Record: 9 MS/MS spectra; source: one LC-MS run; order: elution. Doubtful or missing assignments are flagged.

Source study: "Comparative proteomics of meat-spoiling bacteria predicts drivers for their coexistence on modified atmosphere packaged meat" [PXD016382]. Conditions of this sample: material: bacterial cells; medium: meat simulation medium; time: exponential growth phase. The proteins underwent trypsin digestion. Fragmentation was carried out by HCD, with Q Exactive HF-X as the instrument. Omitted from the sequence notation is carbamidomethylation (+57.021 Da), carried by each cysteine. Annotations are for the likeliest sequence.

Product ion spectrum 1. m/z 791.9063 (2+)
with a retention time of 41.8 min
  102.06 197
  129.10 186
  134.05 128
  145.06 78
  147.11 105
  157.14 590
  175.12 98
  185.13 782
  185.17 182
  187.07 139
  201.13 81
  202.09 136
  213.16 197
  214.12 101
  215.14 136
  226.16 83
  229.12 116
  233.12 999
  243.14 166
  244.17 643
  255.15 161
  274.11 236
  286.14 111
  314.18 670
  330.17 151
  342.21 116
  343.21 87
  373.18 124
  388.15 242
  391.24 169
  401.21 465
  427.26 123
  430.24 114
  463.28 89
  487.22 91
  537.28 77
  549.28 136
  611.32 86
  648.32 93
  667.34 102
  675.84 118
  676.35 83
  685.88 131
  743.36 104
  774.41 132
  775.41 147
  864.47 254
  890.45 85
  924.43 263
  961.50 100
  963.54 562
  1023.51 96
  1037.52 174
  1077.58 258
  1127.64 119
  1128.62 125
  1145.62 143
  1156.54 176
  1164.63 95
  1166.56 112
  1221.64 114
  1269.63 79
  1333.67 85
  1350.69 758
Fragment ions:
y1 134.05
y2 233.12
y12 1156.54
y13 1269.63
b2 185.13
b3 314.18
b4 427.26
b9 864.47
b10 963.54
b11 1077.58
b12 1164.63
b13 1221.64
b13^2 611.32
b14 1350.69
b14^2 675.84
b14-NH3 1333.67
a2 157.14
internal SG 145.06
internal GE 187.07
internal EV-CO 201.13
internal NS 202.09
internal VN 214.12
internal LE-CO 215.14
internal EV 229.12
internal LE 243.14
internal SGE 274.11
internal GEV 286.14
internal SGEV 373.18
internal NSGE 388.15
imm E 102.06
Leading candidate: ALELGATHAVNSGEVD [99%]

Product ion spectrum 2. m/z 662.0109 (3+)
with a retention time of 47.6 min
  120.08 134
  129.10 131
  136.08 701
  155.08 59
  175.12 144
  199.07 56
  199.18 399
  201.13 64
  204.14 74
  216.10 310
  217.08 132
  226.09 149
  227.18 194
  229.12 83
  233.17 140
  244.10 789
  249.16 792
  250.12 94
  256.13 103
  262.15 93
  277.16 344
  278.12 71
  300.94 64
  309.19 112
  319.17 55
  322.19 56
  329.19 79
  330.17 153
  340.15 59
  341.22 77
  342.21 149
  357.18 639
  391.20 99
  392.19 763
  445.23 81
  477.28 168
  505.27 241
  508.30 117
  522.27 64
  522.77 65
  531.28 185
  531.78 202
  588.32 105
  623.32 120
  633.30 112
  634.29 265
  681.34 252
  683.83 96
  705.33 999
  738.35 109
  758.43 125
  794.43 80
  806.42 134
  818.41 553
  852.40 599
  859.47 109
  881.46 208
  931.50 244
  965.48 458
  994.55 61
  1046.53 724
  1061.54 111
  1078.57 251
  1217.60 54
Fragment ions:
y1 175.12
y5 588.32
y7 758.43
y8 859.47
y4-NH3^2 229.12
b7-NH3 818.41
b12-CH4SO 1217.60
imm F 120.08
Leading candidate: FKADLIM(ox)CGATGLNAVER via the M+2 peak [40%]

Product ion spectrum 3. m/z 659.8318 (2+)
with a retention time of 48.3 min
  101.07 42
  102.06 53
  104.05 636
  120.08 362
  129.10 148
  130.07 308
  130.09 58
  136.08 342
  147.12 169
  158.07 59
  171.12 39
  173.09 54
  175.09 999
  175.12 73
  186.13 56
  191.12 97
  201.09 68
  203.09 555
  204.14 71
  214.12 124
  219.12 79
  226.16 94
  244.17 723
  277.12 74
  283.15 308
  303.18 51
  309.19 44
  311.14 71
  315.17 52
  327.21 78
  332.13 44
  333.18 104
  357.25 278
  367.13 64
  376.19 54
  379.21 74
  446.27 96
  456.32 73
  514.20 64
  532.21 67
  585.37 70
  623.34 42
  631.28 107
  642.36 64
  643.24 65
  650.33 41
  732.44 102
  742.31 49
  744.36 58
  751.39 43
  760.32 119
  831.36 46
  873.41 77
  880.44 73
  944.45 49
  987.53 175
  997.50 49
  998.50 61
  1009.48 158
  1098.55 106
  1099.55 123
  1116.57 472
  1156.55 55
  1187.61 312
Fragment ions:
y1 147.12
y2 244.17
y3 357.25
y4 456.32
y5 585.37
y6 732.44
y9 987.53
y10 1116.57
y11 1187.61
b2 203.09
b3 332.13
y1-H2O 129.10
y1-NH3 130.09
y2-H2O 226.16
y10-NH3 1099.55
a2 175.09
internal AE-CO 173.09
internal AE 201.09
internal FE 277.12
internal FEV 376.19
imm E 102.06
imm M 104.05
imm F 120.08
Leading candidate: MAED(-h2o)GTFEVLPK [50%] or MAEDGT(-h2o)FEVLPK [40%]

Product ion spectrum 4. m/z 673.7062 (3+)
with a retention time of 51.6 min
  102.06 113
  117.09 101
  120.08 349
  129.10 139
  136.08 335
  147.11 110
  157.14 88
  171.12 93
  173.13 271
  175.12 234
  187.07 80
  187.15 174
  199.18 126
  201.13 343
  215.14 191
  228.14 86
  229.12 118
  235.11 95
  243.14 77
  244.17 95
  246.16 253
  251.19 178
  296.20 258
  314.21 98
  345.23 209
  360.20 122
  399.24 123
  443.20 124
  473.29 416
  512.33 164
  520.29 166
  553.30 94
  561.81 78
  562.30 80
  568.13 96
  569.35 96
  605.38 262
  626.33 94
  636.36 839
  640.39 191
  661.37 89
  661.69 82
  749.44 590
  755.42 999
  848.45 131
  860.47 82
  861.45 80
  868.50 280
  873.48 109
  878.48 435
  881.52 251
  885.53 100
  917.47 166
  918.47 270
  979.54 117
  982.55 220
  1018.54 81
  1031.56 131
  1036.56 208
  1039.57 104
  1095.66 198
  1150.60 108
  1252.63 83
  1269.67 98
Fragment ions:
y1 175.12
y2 246.16
y3 345.23
y4 473.29
y5 636.36
y6 749.44
y7 878.48
y8 979.54
y9 1036.56
y10 1150.60
b3 399.24
b4 512.33
b5 569.35
b6 640.39
b7 755.42
b8 868.50
b9 982.55
b10 1039.57
b10^2 520.29
b12 1269.67
y7-H2O 860.47
y7-NH3 861.45
y9-H2O 1018.54
b11-H2O^2 561.81
b11-NH3^2 562.30
b12-NH3 1252.63
b12-H2O^2 626.33
internal IG 171.12
internal AD 187.07
internal DL-CO 201.13
internal LE-CO 215.14
internal LN 228.14
internal DL 229.12
internal LE 243.14
imm E 102.06
imm Y 136.08
Leading candidate: RLEIGADLNGTELYQVAR via the M+1 peak [99%]

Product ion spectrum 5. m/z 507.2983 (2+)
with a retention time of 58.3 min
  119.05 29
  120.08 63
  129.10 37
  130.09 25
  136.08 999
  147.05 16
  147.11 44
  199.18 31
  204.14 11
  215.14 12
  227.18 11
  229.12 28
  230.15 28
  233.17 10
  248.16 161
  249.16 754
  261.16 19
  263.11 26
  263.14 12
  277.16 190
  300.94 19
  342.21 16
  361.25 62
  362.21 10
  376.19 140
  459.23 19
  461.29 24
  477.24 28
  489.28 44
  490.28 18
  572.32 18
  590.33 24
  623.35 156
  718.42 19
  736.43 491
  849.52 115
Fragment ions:
y1 147.11
y2 248.16
y3 361.25
y5 623.35
y6 736.43
y7 849.52
b2 277.16
y1-H2O 129.10
y1-NH3 130.09
y2-H2O 230.15
y6-H2O 718.42
a2 249.16
internal LI-CO 199.18
internal LT 215.14
internal LI 227.18
internal ID 229.12
internal FL-CO 233.17
internal FL 261.16
internal DF 263.11
internal LID 342.21
internal FLT 362.21
internal IDF 376.19
internal DFLT 477.24
internal LIDF 489.28
imm F 120.08
imm Y 136.08
Leading candidate: YLIDFLTK via the M+1 peak [99%]

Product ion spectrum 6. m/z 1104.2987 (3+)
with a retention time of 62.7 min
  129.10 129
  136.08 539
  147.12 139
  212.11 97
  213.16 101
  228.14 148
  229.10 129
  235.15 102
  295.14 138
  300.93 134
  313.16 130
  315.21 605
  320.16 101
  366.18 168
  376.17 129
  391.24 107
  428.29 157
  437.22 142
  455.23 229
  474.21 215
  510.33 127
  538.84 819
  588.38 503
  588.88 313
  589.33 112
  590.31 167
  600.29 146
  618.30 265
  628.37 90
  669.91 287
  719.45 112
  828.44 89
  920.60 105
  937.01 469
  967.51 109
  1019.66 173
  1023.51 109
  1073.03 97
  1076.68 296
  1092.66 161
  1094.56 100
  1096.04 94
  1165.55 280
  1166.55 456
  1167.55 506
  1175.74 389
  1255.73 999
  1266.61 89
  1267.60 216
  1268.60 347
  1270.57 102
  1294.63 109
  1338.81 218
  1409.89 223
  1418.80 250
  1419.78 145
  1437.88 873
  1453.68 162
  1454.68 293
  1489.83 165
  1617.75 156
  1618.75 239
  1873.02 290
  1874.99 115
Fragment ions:
y1 147.12
y3 315.21
y4 428.29
y12 1255.73
y12^2 628.37
y13 1418.80
y14 1489.83
y19 1873.02
y19^2 937.01
b10 1019.66
b10^2 510.33
b11 1076.68
b11^2 538.84
b12 1175.74
b12^2 588.38
b13 1338.81
b13^2 669.91
b14 1437.88
b14^2 719.45
y1-H2O 129.10
a14 1409.89
internal PGG 212.11
internal VL 213.16
internal AVG 228.14
internal PGGT 313.16
internal GVY 320.16
internal PGGTAA 455.23
imm Y 136.08
Leading candidate: GQLIRPIAAVGVYVPGGTAAYPSSVLMNVLPAK via the M+1 peak [90%]

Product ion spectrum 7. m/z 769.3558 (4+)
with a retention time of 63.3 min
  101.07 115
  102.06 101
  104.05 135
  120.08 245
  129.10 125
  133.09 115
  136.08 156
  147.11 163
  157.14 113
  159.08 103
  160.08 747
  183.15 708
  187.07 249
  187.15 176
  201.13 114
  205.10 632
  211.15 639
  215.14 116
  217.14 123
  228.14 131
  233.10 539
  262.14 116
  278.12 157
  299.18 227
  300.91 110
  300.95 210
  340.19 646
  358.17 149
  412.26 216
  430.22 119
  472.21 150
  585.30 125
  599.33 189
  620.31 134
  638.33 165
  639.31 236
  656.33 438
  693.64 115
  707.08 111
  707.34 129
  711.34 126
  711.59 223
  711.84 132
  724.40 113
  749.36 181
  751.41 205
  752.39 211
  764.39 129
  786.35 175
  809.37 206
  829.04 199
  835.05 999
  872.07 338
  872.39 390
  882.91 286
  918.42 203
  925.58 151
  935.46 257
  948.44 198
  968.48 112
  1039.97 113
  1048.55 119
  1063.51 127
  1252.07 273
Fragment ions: none
Leading candidate: no reliable match

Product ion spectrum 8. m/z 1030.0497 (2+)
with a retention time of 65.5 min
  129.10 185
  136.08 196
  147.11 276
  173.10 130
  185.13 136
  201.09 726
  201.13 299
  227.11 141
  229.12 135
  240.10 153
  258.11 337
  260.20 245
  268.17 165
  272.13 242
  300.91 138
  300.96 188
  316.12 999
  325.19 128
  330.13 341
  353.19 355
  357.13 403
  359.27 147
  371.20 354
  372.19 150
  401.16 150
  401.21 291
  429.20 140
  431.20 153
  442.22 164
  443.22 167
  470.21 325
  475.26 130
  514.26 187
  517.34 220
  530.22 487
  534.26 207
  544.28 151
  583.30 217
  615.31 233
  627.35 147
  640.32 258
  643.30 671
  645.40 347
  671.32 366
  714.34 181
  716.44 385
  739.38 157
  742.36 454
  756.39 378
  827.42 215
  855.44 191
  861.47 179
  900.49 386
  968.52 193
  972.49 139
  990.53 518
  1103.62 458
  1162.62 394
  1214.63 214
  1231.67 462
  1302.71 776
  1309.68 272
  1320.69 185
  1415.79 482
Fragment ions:
y1 147.11
y8 900.49
y12 1320.69
b4 357.13
b5 470.21
b6 583.30
b7 640.32
b8 739.38
y1-H2O 129.10
a5 442.22
imm Y 136.08
Leading candidate: MN(-nh3)AGILGVGSYIPDNIVTNK [40%]

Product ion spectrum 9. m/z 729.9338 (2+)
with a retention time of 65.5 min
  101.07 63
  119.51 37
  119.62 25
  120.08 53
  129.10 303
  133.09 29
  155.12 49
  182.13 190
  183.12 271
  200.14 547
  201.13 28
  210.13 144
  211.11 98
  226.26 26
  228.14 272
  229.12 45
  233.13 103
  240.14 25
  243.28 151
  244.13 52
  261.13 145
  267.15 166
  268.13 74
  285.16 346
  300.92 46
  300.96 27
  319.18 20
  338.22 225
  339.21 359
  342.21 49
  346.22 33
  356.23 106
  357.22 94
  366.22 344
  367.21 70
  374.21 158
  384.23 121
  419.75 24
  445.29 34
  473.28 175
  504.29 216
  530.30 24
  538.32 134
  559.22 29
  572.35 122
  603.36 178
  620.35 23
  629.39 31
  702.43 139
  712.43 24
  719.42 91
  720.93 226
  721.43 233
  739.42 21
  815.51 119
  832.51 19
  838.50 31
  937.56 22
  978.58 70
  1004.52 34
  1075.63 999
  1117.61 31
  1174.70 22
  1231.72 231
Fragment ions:
y2 244.13
y3 357.22
y4 504.29
y5 603.36
y6 702.43
y7 815.51
y8 978.58
y9 1075.63
y9^2 538.32
y10 1174.70
y11 1231.72
b2 228.14
b3 285.16
b4 384.23
y1-H2O 129.10
y3-H2O 339.21
b2-H2O 210.13
b2-NH3 211.11
b3-H2O 267.15
b3-NH3 268.13
b4-H2O 366.22
b7-H2O 739.42
b8-H2O 838.50
b9-H2O 937.56
a1 101.07
a2 200.14
a4 356.23
precursor-H2O^2 720.93
internal PY-CO 233.13
internal PY 261.13
internal VVF 346.22
internal PYI 374.21
internal VPYI 473.28
internal PYIVV 572.35
internal PYIVVF 719.42
imm F 120.08
precursor-H2O^2 13C 721.43
Leading candidate: QVGVPYIVVFLN(-nh3)K [75%]